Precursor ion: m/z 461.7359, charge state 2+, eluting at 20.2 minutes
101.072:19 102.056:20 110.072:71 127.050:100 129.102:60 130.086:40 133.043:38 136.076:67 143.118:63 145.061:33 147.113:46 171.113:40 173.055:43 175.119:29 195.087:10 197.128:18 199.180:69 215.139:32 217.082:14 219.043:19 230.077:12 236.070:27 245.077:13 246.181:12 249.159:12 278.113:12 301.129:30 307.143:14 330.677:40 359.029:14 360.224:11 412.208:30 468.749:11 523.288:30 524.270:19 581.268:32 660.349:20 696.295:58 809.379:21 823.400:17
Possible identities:
  LLDNYER - 0.90
PTMs: none
Molecular formula: C40H63N11O14
Theoretical neutral mass: 921.4556 Da
Share of listed intensity explained: 23%
Bond coverage: 4 of 6
Observed mass: 921.457 Da
Annotated peaks: immonium E = 102.056; immonium Y = 136.076; y1 = 175.119; a2 = 199.180; y4 = 581.268; y5 = 696.295; y6 = 809.379

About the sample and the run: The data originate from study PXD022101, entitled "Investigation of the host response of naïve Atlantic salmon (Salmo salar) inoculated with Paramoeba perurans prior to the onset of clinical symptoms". The biological source of the sample is Salmo salar. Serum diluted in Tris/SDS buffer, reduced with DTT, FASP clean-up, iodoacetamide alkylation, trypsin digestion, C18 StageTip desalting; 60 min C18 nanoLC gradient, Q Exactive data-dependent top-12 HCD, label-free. Sample details: material: blood serum. Proteolytic enzyme: trypsin. The instrument in this experiment was Q Exactive; ions were fragmented by HCD.